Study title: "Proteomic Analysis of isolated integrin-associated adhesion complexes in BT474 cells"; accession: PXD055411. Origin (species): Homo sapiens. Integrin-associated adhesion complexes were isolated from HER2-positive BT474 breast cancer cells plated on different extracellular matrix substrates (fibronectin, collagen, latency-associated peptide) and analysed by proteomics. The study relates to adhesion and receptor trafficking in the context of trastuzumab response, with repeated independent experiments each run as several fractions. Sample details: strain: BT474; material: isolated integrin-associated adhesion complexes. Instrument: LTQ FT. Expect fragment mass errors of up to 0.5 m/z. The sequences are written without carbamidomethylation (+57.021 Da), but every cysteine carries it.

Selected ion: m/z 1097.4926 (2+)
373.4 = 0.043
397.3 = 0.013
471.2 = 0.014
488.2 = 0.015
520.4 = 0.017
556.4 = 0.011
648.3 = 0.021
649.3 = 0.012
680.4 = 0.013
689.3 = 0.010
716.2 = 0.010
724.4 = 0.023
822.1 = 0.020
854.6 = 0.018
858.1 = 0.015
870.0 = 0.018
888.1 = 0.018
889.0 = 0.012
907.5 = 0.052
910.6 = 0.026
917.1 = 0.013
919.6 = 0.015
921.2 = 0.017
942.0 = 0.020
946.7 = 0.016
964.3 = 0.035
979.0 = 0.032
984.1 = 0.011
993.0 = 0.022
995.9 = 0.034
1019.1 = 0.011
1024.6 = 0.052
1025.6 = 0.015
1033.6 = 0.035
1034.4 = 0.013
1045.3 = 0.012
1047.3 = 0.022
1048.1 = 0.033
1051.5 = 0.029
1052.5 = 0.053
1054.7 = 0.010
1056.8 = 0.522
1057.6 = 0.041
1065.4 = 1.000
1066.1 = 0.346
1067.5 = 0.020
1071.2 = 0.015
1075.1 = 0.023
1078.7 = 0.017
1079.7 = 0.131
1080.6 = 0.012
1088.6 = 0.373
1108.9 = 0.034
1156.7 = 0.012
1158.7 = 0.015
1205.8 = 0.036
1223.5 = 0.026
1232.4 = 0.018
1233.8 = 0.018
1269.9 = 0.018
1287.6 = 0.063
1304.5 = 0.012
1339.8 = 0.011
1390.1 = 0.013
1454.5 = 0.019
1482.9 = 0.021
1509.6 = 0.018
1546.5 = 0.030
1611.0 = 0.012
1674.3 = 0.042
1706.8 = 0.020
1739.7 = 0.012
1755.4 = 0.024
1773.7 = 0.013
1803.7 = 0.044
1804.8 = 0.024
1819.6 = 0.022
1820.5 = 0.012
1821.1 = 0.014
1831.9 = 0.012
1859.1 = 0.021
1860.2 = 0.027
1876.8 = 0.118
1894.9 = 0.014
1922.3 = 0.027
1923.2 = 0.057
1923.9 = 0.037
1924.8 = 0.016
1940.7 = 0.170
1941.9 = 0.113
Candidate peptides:
  RPHETGGYM[+15.9949]LECVCLGNGK (0.99)
Formula: C90H144N28O30S3
Monoisotopic mass: 2192.9765 Da
Precursor error: -2.7 ppm
Cleavages seen: 9 of 18
Protein: Fibronectin (FN1, P02751)
Position in protein: 156-174
Observed mass: 2192.971 Da
Residues whose order the peaks leave open: R1-P2, E4-E11, N17-G18
Marked peaks: 648.3 = y6 | 907.5 = y8 | 1803.7 = y16 | 1940.7 = y17 | 1287.6 = b11 | 724.4 = b12^2 | 1546.5 = b13 | 1706.8 = b14 | 1819.6 = b15 | 1876.8 = b16 | 1024.6 = b18^2 | 1923.9 = y17-17 | 1088.6 = precursor-18^2 | 649.3 = y6 13C | 1804.8 = y16 13C | 1820.5 = b15 13C | 1924.8 = y17-17 13C